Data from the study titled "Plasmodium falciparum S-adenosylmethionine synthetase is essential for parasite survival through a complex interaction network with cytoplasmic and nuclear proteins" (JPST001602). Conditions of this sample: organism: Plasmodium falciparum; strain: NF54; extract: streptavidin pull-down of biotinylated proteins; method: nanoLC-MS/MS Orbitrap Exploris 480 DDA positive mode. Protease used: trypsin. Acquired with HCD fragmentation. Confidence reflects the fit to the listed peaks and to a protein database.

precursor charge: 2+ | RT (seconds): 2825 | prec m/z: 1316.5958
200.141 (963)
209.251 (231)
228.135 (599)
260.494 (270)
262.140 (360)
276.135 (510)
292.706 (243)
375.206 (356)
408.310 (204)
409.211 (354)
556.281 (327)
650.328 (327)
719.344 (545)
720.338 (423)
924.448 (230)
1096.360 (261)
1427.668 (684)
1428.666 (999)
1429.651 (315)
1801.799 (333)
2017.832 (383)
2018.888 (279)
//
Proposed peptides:
  NIFQLSEDEEPYDSFVYFFDK, probability 90%
Mass error: +2.9 ppm | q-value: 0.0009
Peak annotations:
262.140  y2
409.211  y3
556.281  y4
719.344  y5
1427.668  y11
228.135  b2
375.206  b3
200.141  a2
276.135  int(FQ)
1428.666  y11+i